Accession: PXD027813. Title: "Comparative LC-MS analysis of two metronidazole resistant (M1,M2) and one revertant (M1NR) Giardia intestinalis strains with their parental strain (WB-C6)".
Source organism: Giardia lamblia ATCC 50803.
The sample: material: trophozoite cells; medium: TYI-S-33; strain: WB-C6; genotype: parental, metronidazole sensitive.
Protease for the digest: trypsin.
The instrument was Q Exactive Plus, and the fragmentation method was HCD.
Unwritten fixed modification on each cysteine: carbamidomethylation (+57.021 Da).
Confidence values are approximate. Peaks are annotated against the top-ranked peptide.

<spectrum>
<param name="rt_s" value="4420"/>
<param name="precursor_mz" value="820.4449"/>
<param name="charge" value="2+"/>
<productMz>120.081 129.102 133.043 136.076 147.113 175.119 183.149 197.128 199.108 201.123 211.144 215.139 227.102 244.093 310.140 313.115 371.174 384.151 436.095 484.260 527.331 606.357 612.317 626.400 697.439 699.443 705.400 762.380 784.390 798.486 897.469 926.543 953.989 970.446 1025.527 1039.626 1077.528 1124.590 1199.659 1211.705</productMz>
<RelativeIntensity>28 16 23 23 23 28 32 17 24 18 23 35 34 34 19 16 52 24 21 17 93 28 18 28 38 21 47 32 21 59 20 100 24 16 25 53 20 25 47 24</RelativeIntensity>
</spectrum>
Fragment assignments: {"133.043": "imm(C(cam))", "175.119": "y1", "183.149": "int PL-CO", "197.128": "int VP", "199.108": "int TP", "211.144": "int PL", "310.140": "b3-H2O", "371.174": "int PLC", "484.260": "int PLCI", "527.331": "y5", "612.317": "int PLCIQ", "626.400": "y6", "697.439": "y7", "705.400": "y13^2+", "798.486": "y8", "926.543": "y9", "1039.626": "y10", "1199.659": "y11"}
Possible sequences:
1. ETPLCIQTAVPIAAR 99%
Modified residues: only the fixed ones
Molecular formula: C71H122N20O22S
Theoretical neutral mass: 1638.8763 Da
Precursor mass error: -0.7 ppm
Intensity explained: 58%
Backbone bonds with an ion: 9 of 14
Protein match: Dynein intermediate chain (GL50803_0033218, A8BM39)
Position in protein: 659-673
Organism: Giardia intestinalis
Observed mass: 1638.875 Da
Residues the ladder does not order: E1-T2, P3-L4, P11-A14